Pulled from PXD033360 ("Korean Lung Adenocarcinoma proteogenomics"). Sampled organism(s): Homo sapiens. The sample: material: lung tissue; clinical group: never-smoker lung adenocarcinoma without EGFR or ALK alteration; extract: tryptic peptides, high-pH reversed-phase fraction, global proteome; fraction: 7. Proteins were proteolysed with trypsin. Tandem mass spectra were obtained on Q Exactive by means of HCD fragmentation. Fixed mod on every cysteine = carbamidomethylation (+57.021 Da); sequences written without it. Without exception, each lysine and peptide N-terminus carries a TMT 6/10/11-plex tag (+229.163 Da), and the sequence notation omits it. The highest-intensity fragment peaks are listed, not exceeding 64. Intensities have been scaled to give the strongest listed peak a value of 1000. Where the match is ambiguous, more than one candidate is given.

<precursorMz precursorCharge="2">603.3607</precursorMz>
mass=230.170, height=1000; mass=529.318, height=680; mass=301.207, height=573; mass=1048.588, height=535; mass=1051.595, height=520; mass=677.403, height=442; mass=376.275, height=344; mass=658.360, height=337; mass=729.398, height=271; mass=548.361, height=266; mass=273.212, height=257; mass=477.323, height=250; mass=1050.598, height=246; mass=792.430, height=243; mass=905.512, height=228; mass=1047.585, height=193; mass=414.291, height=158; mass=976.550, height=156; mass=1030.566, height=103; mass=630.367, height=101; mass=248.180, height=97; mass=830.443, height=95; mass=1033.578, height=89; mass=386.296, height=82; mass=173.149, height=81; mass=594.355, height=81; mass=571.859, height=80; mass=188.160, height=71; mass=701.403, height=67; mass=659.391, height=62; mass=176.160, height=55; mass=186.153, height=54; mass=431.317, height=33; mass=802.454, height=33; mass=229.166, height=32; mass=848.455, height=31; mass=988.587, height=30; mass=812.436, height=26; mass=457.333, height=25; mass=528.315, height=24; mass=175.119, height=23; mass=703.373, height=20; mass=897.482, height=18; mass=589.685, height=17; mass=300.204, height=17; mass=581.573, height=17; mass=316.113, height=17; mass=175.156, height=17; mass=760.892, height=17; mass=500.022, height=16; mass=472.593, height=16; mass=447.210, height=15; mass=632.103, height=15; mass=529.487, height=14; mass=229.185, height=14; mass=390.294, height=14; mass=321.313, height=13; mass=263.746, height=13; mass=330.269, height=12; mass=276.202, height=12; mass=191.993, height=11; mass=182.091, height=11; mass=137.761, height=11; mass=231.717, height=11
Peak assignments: 230.170 (cleaved tag) | 273.212 (a1) | 301.207 (b1) | 316.113 (DEA internal) | 376.275 (y1) | 386.296 (a2) | 414.291 (b2) | 477.323 (y2) | 529.318 (b3) | 548.361 (y3) | 594.355 (precursor-H2O++) | 630.367 (a4) | 658.360 (b4) | 659.391 (y4-H2O) | 677.403 (y4) | 701.403 (a5) | 729.398 (b5) | 792.430 (y5) | 802.454 (a6) | 812.436 (b6-H2O) | 830.443 (b6) | 905.512 (y6)
What it could be:
  ALDEATK [confident, 99%]
Mods: only the fixed ones
Molecular formula: C47[13C]8H94N10[15N]2O17
Calculated monoisotopic mass: 1204.7069 Da
Mass error: -0.0 ppm
Matched intensity: 67%
Bond coverage: 6 of 6
Protein: Medium-chain specific acyl-CoA dehydrogenase, mitochondrial (ACADM, P11310)
Species: Homo sapiens
Neutral mass: 1204.707 Da
Residues whose order the peaks leave open: none